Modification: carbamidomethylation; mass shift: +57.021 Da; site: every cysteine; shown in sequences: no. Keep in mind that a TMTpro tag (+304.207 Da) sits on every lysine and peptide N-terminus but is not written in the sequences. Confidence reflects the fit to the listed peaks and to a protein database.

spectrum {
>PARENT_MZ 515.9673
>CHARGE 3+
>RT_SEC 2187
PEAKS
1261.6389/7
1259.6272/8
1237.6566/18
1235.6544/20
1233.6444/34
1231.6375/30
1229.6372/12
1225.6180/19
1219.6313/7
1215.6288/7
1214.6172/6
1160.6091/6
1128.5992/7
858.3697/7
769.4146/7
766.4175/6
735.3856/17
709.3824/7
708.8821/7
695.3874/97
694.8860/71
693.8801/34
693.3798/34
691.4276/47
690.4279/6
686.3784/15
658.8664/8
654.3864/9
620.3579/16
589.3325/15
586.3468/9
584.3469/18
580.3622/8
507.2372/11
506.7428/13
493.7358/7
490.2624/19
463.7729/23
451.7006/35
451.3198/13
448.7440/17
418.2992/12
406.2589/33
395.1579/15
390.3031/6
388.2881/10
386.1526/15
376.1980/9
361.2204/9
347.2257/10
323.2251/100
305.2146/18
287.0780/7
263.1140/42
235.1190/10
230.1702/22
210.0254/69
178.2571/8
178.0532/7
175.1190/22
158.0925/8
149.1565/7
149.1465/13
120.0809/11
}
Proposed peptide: ISDDKFGR
Est. probability: 99%
Runners-up: -
Matched intensity: 16%
Species: Mus musculus
Measured neutral mass: 1544.880 Da
Order not shown by the fragments: S2-D3, F6-G7
Marked peaks:
| m/z | ion |
|---|---|
| 175.1190 | y1 |
| 406.2589 | y4 2+ |
| 463.7729 | y5 2+ |
| 1128.5992 | y7 |
| 418.2992 | b1 |
| 620.3579 | b3 |
| 735.3856 | b4 |
| 584.3469 | b5 2+ |
| 158.0925 | y1-NH3 |
| 390.3031 | a1 |
| 120.0809 | F immonium |
| 305.2146 | whole tag |

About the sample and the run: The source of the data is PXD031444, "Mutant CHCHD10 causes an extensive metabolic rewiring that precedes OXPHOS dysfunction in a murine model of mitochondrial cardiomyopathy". Sampled organism(s): Mus musculus. Experimental condition: material: heart. Cleavage enzyme: trypsin. Note that the data were acquired on Orbitrap Fusion Lumos with HCD fragmentation.